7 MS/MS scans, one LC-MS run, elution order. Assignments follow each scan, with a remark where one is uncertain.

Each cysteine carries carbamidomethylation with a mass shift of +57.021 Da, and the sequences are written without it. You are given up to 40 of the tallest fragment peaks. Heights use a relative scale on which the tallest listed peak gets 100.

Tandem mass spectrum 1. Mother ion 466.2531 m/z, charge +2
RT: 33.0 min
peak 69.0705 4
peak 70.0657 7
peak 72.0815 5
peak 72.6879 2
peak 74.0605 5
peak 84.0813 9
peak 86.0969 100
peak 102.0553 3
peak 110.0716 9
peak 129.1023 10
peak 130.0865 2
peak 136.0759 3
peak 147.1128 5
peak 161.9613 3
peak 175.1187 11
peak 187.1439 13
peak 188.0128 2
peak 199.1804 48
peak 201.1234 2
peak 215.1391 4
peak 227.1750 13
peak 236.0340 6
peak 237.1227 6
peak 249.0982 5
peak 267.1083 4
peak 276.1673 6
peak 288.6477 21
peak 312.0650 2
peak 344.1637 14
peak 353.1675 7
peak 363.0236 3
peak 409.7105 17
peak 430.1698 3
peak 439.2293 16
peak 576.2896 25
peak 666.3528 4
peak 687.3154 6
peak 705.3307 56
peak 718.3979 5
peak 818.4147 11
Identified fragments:
74.06  imm T
86.10  imm L/I
102.06  imm E
110.07  imm H
136.08  imm Y
175.12  y_1
199.18  a_2
227.18  b_2
249.10  int EH-18
267.11  int EH
276.17  y_2
288.65  y_4^2
344.16  y_5-18^2
353.17  y_5^2
409.71  y_6^2
430.17  int EHY
439.23  y_3
576.29  y_4
687.32  y_5-18
705.33  y_5
818.41  y_6
Best candidate: IIEHYTR (probable)
Chemical formula: C42H66N12O12 | Calculated monoisotopic mass: 930.4923 Da | Cleavages seen: 6 of 6 | Stretches of unproven order: none

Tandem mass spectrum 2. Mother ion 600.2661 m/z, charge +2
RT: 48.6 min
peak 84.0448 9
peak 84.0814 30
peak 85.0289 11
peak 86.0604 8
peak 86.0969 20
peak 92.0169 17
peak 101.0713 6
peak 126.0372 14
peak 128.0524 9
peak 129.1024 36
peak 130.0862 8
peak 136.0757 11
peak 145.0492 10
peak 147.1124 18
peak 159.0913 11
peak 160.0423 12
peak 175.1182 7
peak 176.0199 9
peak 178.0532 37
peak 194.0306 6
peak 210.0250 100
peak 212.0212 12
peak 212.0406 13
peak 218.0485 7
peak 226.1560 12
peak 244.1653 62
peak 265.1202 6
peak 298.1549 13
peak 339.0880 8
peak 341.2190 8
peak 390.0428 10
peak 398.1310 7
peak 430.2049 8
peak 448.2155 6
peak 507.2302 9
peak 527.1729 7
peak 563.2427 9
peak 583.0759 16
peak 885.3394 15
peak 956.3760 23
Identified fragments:
84.04  imm E-18
84.08  imm K-17
129.10  y_1-18
130.09  y_1-17
136.08  imm Y
147.11  y_1
226.16  y_2-18
244.17  y_2
956.38  b_8
Best candidate: NFTDEEGYPK (outside chance)

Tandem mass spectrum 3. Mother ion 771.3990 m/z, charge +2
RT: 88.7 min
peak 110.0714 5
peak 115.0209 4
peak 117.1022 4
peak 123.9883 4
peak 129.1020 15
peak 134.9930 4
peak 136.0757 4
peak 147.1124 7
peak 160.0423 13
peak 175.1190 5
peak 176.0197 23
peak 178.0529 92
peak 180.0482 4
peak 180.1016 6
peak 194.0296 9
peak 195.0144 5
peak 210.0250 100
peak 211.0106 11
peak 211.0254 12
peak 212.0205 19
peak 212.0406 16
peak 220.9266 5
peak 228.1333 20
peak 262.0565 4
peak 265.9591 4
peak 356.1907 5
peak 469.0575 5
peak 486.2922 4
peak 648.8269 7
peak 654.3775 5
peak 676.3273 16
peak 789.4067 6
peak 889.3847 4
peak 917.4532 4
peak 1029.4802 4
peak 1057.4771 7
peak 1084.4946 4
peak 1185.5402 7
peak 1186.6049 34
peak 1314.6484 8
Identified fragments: -
Best candidate: no reliable match

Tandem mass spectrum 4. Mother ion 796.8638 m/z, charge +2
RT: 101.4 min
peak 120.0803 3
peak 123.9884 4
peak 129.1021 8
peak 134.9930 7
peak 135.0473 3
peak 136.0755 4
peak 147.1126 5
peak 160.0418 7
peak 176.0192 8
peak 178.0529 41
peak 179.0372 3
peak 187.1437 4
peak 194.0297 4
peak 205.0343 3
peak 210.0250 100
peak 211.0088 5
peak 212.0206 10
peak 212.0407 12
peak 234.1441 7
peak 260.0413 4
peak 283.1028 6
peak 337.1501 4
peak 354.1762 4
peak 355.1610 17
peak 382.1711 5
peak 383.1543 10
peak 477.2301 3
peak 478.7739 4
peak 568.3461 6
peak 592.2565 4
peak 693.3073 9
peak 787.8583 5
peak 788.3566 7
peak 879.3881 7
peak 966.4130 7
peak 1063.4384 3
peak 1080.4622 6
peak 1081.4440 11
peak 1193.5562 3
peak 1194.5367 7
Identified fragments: -
Best candidate: unidentified

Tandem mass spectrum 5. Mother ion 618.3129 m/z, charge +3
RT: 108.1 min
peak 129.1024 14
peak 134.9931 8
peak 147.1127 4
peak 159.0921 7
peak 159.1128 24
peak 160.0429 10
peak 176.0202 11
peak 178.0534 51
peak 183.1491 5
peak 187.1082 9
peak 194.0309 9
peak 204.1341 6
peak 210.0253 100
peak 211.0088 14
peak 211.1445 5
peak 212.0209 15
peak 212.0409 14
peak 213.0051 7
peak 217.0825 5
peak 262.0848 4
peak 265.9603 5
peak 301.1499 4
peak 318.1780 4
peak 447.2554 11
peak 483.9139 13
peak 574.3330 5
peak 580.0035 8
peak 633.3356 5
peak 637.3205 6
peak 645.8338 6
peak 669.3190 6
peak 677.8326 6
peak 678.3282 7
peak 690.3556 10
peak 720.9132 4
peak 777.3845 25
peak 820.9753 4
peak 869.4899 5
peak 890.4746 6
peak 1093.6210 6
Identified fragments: -
Best candidate: no reliable match

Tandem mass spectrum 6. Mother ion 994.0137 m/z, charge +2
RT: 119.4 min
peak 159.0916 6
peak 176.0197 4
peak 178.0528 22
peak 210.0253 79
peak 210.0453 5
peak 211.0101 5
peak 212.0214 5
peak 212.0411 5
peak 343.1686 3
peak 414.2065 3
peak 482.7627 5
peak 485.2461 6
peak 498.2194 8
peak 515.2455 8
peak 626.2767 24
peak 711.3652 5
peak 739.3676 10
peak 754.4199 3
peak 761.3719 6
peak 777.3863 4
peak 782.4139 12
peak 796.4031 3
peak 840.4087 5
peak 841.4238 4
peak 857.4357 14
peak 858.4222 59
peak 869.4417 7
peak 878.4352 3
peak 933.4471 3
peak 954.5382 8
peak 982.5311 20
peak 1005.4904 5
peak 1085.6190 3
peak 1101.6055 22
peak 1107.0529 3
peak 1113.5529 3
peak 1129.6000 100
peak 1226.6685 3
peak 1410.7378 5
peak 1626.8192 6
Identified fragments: -
Best candidate: unknown

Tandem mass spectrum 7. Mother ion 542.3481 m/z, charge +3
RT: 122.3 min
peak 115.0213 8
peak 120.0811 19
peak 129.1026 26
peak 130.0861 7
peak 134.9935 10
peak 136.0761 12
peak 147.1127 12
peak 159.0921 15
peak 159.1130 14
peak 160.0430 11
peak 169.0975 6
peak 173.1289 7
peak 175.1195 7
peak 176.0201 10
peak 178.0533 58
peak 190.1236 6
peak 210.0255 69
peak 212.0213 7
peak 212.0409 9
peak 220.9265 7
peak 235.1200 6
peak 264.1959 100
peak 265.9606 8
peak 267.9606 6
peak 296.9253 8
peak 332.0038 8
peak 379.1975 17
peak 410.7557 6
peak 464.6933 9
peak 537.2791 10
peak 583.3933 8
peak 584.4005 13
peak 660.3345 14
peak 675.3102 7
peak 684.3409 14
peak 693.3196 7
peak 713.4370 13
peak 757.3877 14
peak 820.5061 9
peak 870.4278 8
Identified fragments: -
Best candidate: no confident match

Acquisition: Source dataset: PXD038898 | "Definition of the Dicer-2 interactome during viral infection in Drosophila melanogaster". In terms of species, the sample is from Drosophila melanogaster. The study maps in vivo protein partners of Dicer-2 in adult fruit flies by anti-GFP immunoprecipitation and mass spectrometry. Dicer-2 null flies complemented with wild-type, helicase-mutant or RNase III-mutant GFP::Dicer-2 were compared with control lines (wild-type and GFP-expressing) after mock (TRIS) or Drosophila C virus injection, in triplicate. The sample: material: whole adult flies; extract: anti-GFP immunoprecipitate. Digest: trypsin. The instrument in this experiment was Q Exactive.